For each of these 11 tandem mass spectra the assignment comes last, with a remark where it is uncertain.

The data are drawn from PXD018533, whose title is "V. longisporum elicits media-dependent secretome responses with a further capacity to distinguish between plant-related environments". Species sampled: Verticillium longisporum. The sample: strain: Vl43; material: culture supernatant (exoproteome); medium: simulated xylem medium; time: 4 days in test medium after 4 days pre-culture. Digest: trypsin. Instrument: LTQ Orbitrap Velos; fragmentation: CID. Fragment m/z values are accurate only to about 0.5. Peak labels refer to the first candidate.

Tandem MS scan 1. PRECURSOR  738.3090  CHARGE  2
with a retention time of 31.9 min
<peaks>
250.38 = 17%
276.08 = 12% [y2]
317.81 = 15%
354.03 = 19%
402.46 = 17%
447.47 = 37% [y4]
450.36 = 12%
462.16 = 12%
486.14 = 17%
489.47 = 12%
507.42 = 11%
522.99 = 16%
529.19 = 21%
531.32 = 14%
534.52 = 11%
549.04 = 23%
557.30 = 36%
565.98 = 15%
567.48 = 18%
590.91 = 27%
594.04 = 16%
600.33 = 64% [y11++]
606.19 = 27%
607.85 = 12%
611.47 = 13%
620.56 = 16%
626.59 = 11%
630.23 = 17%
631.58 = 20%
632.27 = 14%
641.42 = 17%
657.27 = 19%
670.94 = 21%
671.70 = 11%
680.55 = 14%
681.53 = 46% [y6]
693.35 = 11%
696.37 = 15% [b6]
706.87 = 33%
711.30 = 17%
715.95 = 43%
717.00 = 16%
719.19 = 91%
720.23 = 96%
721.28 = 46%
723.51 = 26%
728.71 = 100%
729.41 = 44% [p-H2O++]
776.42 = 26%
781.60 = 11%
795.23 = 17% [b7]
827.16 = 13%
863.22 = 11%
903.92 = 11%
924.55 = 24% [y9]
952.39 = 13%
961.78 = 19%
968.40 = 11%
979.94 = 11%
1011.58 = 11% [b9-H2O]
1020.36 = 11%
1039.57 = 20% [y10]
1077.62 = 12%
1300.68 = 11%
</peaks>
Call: FEC[+57.0215]DGSVSFNGQ[+0.9840]K (prob. 50%) / FEC[+57.0215]DGSVSFN[+0.9840]GQK (prob. 45%)
Precursor neutral mass: 1474.603 Da

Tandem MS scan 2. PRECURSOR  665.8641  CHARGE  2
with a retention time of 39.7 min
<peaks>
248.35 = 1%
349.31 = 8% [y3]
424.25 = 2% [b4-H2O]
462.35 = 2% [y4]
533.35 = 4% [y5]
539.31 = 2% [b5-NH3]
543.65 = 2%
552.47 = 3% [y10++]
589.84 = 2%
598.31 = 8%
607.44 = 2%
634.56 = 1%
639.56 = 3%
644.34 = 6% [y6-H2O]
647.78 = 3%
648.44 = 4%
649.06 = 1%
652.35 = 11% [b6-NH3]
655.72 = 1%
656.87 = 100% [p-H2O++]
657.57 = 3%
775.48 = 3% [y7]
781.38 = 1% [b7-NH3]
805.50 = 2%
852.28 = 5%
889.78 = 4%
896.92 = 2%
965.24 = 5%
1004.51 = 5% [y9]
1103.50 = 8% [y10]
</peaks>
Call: QVVDNIEALTTK (prob. 99%)
Modified residues: none
Monoisotopic mass: 1329.7140 Da
Mass error: -0.3 ppm
Bond coverage: 6 of 11
Precursor neutral mass: 1329.714 Da

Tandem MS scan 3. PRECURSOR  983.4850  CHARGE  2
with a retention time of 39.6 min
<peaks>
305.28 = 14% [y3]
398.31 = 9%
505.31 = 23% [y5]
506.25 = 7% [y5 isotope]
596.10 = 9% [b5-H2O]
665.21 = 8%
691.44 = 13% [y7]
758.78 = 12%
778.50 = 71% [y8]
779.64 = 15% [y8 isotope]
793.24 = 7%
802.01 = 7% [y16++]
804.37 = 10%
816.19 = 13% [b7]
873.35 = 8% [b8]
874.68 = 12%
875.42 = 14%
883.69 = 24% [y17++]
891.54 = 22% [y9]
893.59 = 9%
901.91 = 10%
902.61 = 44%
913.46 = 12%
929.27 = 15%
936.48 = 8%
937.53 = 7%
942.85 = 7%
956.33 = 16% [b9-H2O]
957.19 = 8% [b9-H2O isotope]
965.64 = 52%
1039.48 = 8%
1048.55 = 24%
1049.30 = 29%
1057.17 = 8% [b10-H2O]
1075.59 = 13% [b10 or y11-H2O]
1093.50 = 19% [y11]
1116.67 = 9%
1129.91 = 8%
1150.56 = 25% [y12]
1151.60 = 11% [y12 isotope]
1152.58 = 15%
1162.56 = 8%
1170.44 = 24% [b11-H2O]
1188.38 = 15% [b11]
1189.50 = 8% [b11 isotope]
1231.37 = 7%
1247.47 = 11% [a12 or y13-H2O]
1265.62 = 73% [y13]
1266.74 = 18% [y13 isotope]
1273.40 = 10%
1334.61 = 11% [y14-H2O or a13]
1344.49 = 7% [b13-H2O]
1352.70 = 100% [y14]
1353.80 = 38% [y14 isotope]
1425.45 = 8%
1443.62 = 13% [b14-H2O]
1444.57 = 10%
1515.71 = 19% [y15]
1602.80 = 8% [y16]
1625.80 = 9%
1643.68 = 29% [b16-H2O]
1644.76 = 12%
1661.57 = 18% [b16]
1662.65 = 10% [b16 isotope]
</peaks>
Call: LSYSYSN[+0.9840]GTTISSVTVSAK (prob. 99%)
Modified residues: deamidation on N7
Monoisotopic mass: 1964.9579 Da
Mass error: -1.2 ppm
Bond coverage: 12 of 18
Precursor neutral mass: 1964.955 Da

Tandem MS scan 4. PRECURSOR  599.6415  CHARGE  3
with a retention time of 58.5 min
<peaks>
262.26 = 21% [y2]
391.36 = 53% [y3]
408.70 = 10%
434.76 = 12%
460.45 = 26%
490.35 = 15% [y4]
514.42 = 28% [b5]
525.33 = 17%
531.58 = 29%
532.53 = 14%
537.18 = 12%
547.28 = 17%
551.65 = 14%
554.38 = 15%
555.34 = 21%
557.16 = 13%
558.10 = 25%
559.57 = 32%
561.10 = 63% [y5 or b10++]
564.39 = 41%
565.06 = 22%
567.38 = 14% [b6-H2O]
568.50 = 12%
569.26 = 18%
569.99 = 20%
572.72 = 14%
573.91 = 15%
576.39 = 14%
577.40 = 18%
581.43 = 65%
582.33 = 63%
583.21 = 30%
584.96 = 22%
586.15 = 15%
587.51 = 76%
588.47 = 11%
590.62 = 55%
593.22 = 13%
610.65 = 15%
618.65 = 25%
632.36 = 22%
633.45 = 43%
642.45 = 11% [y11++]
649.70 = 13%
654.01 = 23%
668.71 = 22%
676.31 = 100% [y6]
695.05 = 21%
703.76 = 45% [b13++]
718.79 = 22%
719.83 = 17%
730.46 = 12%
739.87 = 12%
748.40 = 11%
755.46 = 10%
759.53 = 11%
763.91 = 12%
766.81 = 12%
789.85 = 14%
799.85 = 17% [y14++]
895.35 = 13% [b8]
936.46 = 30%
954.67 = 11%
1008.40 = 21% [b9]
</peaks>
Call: VVDTVAFM[+31.9898]LIDAVESR (prob. 85%)
Modified residues: dioxidation on M8
Monoisotopic mass: 1795.9026 Da
Mass error: +0.0 ppm
Bond coverage: 8 of 15
Source protein: UVI-1 protein (BN1708_005060, A0A0G4MD48)
Position in protein: 146-161
Precursor neutral mass: 1795.903 Da

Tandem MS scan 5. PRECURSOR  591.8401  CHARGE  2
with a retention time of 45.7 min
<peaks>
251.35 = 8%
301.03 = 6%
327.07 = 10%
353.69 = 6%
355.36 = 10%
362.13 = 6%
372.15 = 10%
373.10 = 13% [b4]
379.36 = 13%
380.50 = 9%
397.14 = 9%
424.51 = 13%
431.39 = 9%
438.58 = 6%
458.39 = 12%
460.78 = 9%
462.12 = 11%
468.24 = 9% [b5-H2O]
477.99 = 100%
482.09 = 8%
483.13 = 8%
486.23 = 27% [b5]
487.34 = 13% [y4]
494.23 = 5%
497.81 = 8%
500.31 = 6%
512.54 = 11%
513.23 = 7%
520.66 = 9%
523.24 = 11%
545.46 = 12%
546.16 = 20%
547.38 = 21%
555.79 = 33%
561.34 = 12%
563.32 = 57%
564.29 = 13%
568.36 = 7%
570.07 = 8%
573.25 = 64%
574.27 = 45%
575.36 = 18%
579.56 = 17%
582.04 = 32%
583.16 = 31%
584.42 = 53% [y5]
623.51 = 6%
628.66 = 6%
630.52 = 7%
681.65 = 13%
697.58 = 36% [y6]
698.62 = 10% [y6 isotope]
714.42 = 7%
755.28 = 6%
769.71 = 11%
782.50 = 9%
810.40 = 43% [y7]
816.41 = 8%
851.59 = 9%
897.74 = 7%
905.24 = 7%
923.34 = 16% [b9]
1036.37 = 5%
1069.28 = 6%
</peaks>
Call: N[+0.9840]AGEIIPQVIK (prob. 98%)
Modified residues: deamidation on N1
Monoisotopic mass: 1181.6656 Da
Mass error: +0.0 ppm
Bond coverage: 5 of 10
Precursor neutral mass: 1181.666 Da

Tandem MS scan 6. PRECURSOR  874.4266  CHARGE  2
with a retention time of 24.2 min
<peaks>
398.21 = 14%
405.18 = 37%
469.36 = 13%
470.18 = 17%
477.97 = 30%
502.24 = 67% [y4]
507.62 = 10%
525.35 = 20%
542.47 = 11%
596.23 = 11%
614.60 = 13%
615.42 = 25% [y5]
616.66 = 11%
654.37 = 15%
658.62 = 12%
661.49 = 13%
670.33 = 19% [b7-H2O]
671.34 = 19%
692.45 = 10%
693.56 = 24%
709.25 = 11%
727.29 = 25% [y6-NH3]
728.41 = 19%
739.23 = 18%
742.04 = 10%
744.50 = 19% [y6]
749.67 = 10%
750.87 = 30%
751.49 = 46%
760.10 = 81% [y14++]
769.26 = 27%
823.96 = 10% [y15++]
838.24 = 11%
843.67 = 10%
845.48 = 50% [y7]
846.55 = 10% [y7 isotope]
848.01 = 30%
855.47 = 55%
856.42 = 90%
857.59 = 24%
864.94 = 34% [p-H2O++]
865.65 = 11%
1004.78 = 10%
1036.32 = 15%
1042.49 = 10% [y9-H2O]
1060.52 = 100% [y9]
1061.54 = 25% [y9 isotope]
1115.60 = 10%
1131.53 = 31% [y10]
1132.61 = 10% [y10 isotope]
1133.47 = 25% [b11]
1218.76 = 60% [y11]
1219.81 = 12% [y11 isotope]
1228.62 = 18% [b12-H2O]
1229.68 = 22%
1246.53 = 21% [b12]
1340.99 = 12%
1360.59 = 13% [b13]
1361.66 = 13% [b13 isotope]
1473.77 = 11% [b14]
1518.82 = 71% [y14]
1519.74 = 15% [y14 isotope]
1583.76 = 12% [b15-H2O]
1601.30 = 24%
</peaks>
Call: TQN[+0.9840]GQSASQTEINLQK (prob. 80%) / TQNGQ[+0.9840]SASQTEINLQK (prob. 15%)
Precursor neutral mass: 1746.839 Da

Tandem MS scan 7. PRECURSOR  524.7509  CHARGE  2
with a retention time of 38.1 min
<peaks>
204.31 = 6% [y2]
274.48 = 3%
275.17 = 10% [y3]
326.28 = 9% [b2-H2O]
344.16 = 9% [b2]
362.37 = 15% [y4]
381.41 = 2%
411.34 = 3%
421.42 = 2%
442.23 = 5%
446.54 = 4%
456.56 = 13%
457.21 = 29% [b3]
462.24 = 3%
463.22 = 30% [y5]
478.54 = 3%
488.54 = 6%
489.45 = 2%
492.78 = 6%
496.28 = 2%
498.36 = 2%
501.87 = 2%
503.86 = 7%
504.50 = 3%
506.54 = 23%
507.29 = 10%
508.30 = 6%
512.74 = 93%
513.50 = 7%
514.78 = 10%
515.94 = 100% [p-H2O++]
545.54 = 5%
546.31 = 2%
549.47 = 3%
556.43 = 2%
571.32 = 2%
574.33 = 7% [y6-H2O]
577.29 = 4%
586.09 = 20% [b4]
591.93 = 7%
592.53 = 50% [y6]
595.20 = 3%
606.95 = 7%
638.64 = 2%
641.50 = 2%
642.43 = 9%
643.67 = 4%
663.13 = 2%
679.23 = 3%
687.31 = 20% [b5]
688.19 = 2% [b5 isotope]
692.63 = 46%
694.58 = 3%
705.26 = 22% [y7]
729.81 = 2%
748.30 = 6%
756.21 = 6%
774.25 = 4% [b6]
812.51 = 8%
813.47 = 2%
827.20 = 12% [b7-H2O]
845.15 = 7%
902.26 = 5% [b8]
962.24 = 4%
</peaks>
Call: [+27.9949]-EWIETSAGK (prob. 90%)
Modified residues: formylation on the N-terminus
Monoisotopic mass: 1047.4873 Da
Mass error: -0.0 ppm
Bond coverage: 7 of 8
Precursor neutral mass: 1047.487 Da

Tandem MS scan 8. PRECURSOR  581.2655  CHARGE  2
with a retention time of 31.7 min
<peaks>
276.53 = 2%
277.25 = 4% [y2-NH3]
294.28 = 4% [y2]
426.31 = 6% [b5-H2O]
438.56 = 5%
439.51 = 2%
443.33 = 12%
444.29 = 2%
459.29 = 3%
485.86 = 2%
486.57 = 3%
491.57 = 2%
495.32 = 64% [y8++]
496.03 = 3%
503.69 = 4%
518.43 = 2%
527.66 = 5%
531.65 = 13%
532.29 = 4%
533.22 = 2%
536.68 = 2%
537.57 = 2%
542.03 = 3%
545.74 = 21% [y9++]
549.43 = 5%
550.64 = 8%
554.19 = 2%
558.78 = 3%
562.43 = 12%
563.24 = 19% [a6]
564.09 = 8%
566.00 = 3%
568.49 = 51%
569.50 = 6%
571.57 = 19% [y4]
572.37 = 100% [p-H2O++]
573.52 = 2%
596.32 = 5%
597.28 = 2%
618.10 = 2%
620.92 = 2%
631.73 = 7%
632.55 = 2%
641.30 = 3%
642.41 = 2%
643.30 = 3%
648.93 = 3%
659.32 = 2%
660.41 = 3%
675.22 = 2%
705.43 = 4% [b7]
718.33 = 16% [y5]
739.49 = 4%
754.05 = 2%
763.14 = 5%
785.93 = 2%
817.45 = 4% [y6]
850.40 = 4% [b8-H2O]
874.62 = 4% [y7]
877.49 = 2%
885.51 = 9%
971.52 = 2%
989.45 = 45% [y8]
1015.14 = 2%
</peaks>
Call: ATN[+0.9840]GVM[+15.9949]NYFK (prob. 99%)
Modified residues: deamidation on N3 and oxidation on M6
Monoisotopic mass: 1160.5172 Da
Mass error: -0.7 ppm
Bond coverage: 8 of 9
Precursor neutral mass: 1160.516 Da

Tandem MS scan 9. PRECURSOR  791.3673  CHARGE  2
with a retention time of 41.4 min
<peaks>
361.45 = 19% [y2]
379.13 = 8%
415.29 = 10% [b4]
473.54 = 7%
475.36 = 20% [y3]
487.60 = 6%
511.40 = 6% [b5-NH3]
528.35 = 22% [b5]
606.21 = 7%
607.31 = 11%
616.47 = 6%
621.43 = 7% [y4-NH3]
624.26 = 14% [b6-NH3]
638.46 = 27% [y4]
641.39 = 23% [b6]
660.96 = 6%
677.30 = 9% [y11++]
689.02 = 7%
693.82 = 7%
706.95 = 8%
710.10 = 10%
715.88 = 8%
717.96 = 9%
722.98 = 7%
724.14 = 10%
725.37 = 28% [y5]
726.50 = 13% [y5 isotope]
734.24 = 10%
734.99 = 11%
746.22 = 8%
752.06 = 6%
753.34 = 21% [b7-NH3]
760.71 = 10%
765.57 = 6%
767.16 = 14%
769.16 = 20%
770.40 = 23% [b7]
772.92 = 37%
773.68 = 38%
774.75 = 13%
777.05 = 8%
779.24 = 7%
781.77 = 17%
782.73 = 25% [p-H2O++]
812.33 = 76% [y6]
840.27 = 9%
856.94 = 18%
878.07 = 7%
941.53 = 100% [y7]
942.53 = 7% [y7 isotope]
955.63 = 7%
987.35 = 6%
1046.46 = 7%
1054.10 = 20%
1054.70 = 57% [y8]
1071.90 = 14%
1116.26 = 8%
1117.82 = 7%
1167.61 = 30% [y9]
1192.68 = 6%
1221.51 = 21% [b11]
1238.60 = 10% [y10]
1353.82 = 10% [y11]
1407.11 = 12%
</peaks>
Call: NNDALLQ[+0.9840]SSYNWR (prob. 99%)
Modified residues: deamidation on Q7
Monoisotopic mass: 1580.7219 Da
Mass error: -1.2 ppm
Bond coverage: 10 of 12
Precursor neutral mass: 1580.720 Da

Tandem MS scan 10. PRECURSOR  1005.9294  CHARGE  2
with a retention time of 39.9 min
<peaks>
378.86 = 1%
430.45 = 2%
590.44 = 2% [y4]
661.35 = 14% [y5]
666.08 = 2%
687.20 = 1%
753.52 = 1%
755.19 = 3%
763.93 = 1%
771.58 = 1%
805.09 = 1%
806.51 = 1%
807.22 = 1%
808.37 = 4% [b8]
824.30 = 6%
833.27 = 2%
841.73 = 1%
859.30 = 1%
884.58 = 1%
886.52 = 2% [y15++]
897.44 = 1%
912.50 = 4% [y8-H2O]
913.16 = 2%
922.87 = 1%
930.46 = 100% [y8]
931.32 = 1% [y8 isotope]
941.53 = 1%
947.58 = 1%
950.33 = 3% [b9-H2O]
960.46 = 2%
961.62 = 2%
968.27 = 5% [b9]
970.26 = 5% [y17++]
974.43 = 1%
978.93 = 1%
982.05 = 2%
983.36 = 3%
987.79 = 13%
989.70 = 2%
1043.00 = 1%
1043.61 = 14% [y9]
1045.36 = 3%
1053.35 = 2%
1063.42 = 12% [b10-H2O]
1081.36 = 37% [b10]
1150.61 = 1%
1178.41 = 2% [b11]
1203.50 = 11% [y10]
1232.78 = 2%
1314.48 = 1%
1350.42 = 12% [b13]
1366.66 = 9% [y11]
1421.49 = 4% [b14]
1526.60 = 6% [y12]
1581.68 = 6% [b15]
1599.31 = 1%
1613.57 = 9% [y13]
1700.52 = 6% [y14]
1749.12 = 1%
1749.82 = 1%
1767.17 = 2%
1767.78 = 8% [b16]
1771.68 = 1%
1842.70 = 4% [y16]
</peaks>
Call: APAASSC[+57.0215]YC[+57.0215]LPGDAC[+57.0215]WPK (prob. 99%)
Modified residues: carbamidomethylation on C7, carbamidomethylation on C9 and carbamidomethylation on C15
Monoisotopic mass: 2009.8434 Da
Mass error: +0.4 ppm
Bond coverage: 15 of 17
Precursor neutral mass: 2009.844 Da

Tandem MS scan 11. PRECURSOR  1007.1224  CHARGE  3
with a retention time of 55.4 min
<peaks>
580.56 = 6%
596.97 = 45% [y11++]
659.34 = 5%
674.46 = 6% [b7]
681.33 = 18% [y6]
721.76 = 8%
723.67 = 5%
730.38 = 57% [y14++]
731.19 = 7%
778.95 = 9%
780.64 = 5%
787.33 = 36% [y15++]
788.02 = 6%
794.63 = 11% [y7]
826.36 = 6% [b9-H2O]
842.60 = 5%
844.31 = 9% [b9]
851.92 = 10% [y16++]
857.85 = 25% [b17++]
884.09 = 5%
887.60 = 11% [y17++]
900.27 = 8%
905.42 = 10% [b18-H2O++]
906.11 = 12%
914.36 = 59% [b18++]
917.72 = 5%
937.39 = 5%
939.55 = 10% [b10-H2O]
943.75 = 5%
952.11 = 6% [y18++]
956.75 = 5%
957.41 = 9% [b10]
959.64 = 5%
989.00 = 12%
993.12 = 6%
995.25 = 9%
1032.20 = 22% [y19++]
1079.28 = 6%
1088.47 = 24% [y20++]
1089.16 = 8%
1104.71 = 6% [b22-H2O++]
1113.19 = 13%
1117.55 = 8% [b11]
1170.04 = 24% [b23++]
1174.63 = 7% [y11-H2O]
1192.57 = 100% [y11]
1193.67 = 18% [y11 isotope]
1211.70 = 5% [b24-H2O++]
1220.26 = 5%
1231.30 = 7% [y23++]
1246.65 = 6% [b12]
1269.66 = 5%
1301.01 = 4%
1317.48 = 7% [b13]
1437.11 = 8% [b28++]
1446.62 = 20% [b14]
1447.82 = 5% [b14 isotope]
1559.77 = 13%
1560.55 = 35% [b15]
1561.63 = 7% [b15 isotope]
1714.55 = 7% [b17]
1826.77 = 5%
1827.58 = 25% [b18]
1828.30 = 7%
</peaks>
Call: LSGDDADGLLC[+57.0215]EAQ[+0.9840]NPGLPSDVITC[+57.0215]GESK (prob. 95%) / LSGDDADGLLC[+57.0215]EAQN[+0.9840]PGLPSDVITC[+57.0215]GESK (prob. 5%)
Modified residues: carbamidomethylation on C11, deamidation on Q14 and carbamidomethylation on C25
Monoisotopic mass: 3018.3434 Da
Mass error: +0.6 ppm
Bond coverage: 14 of 28
Precursor neutral mass: 3018.345 Da